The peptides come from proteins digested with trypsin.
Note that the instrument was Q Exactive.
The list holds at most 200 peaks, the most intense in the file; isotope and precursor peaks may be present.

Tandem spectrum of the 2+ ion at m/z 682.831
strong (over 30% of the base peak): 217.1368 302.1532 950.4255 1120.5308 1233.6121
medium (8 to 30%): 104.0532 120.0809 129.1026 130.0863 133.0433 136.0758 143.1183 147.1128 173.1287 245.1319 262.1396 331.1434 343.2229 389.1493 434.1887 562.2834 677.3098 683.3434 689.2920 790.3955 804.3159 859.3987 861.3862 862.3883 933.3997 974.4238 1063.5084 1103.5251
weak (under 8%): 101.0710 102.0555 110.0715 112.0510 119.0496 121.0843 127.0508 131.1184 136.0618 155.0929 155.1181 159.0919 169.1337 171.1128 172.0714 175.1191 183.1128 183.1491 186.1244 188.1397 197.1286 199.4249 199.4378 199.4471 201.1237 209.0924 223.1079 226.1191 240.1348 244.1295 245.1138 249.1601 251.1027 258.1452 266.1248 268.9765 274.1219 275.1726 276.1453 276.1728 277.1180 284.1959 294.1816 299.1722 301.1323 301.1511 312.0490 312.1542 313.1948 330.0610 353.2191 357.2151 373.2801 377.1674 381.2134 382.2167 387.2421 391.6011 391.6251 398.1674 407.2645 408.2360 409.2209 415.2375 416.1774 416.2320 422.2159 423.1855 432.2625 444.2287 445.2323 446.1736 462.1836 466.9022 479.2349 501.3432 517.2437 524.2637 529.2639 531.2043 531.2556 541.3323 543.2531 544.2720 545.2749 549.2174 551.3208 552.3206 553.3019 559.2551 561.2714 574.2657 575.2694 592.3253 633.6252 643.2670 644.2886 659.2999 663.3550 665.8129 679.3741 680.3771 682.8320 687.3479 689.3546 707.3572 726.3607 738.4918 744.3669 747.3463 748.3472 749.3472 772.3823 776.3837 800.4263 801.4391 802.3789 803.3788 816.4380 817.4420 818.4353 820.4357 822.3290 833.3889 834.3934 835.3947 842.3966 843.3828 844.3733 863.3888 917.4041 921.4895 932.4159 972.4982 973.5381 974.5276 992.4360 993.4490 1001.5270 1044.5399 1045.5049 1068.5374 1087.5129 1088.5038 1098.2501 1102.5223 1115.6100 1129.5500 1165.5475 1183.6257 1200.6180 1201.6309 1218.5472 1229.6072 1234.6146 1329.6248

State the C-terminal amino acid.
That is lysine (K).

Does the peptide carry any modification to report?
The answer is yes: carbamidomethylation on C5.

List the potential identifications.
MLGLC[Carbamidomethyl]LDKGDDK, secure, 99%

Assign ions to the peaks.
  104.0532 immonium M
  129.1026 y_1-H2O
  130.0863 y_1-NH3
  133.0433 immonium C(cam)
  143.1183 int(LG-CO)
  147.1128 y_1
  171.1128 int(LG)
  186.1244 int(KG)
  217.1368 a_2
  244.1295 y_2-H2O
  245.1138 y_2-NH3
  245.1319 b_2
  262.1396 y_2
  274.1219 int(LC[Carbamidomethyl])
  284.1959 int(LGL)
  301.1511 int(DKG)
  302.1532 b_3
  331.1434 int(GLC[Carbamidomethyl])
  357.2151 int(LDK)
  377.1674 y_3
  387.2421 a_4
  389.1493 int(C[Carbamidomethyl]LD)
  415.2375 b_4
  416.1774 y_4-H2O
  434.1887 y_4
  444.2287 int(LGLC[Carbamidomethyl])
  445.2323 int(LGLC[Carbamidomethyl])+i
  517.2437 int(C[Carbamidomethyl]LDK)
  544.2720 y_5-H2O
  545.2749 y_5-H2O+i
  562.2834 y_5
  659.2999 y_6-H2O
  677.3098 y_6
  682.8320 p²⁺
  772.3823 y_7-H2O
  790.3955 y_7
  932.4159 y_8-H2O
  933.3997 y_8-NH3
  950.4255 y_8
  1045.5049 y_9-H2O
  1063.5084 y_9
  1102.5223 y_10-H2O
  1103.5251 b_10
  1120.5308 y_10
  1218.5472 b_11
  1233.6121 y_11
  1234.6146 y_11+i